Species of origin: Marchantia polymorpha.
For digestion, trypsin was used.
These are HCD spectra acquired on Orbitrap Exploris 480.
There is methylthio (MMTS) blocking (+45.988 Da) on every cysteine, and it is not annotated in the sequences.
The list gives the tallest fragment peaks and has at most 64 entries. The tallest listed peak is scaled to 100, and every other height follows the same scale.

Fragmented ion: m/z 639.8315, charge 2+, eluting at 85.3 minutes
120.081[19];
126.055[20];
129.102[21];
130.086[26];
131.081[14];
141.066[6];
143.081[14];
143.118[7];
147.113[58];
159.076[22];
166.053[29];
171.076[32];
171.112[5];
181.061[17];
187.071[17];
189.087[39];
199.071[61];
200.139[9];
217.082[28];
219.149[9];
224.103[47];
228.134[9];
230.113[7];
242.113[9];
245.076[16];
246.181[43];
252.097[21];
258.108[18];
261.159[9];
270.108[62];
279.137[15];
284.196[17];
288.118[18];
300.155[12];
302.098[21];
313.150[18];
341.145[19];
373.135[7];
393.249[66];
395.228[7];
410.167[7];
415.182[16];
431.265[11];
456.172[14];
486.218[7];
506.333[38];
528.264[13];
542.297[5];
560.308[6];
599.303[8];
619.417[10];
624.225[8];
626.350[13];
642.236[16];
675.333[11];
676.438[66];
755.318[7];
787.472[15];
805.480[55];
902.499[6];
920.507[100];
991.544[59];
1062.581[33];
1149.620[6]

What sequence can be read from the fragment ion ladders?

Neutral mass 1277.648 Da (precursor m/z 639.8315, 2+).

Starting from water plus a proton (19.018), the y series reads from the C-terminus:
y1 147.113: +128.095 = K
y2 246.181: +99.068 = V
y3 393.249: +147.068 = F
y4 506.333: +113.084 = L/I
y5 619.417: +113.084 = L/I
y6 676.438: +57.021 = G
y7 805.480: +129.042 = E
y8 920.507: +115.027 = D
y9 991.544: +71.037 = A
y10 1062.581: +71.037 = A
y11 1149.620: +87.039 = S
Last y -> MH+ (whole peptide): 129.04 = E

b-ion series, N-terminus onward, starting at 1.007 (a proton):
b2 217.082: +216.075 = a gap that fits D + T, or E + S (order open)
b3 288.118: +71.036 = A

Spectrum assigned to ESAADEGLLFVK (calc. 1277.650 Da). Telling L from I takes more than these masses.

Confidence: 99%
Labelled peaks: 147.113 -> y1; 246.181 -> y2; 393.249 -> y3; 506.333 -> y4; 619.417 -> y5; 676.438 -> y6; 805.480 -> y7; 920.507 -> y8; 991.544 -> y9; 1062.581 -> y10; 1149.620 -> y11; 217.082 -> b2; 288.118 -> b3; 129.102 -> y1-H2O; 130.086 -> y1-NH3; 787.472 -> y7-H2O; 902.499 -> y8-H2O; 199.071 -> b2-H2O; 270.108 -> b3-H2O; 341.145 -> b4-H2O; 456.172 -> b5-H2O; 642.236 -> b7-H2O; 755.318 -> b8-H2O; 189.087 -> a2; 131.081 -> internal-SA-CO; 141.066 -> internal-SA-H2O; 143.081 -> internal-AA; 143.118 -> internal-GL-CO; 159.076 -> internal-SA; 171.112 -> internal-GL; 187.071 -> internal-AD; 230.113 -> internal-SAA; 245.076 -> internal-DE; 258.108 -> internal-AAD; 261.159 -> internal-LF; 284.196 -> internal-GLL; 300.155 -> internal-EGL; 302.098 -> internal-DEG; 373.135 -> internal-ADEG; 415.182 -> internal-DEGL; 431.265 -> internal-GLLF; 120.081 -> imm(F)